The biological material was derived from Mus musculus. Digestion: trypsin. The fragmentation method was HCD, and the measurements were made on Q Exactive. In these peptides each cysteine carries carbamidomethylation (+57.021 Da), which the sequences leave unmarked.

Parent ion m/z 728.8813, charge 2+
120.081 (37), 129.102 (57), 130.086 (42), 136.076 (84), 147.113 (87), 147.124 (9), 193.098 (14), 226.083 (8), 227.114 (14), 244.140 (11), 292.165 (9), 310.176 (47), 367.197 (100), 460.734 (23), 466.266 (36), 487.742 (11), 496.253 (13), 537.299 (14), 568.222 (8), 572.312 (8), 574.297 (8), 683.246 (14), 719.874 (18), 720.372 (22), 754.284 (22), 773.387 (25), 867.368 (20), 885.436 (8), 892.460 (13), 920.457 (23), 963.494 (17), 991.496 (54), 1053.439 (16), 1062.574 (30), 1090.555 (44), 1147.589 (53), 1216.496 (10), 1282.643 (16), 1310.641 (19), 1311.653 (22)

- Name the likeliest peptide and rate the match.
  SRVTQSNFAVGYK (confidence 0.99)

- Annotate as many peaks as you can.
  120.081 -> imm. F | 129.102 -> y1-H2O | 130.086 -> y1-NH3 | 136.076 -> imm. Y | 147.113 -> y1 | 227.114 -> b2-NH3 | 244.140 -> b2 | 292.165 -> y2-H2O | 310.176 -> y2 | 367.197 -> y3 | 460.734 -> b8++ | 466.266 -> y4 | 487.742 -> b9-NH3++ | 496.253 -> b9++ | 537.299 -> y5 | 572.312 -> b5 | 574.297 -> b11++ | 719.874 -> prec-H2O++ | 720.372 -> prec-NH3++ | 773.387 -> b7 | 885.436 -> y8 | 892.460 -> a8 | 920.457 -> b8 | 963.494 -> a9 | 991.496 -> b9 | 1062.574 -> a10 | 1090.555 -> b10 | 1147.589 -> b11 | 1310.641 -> b12 | 1311.653 -> b12 13C

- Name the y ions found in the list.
  y1, y2, y3, y4, y5 and y8.

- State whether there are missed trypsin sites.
  1, namely after R2.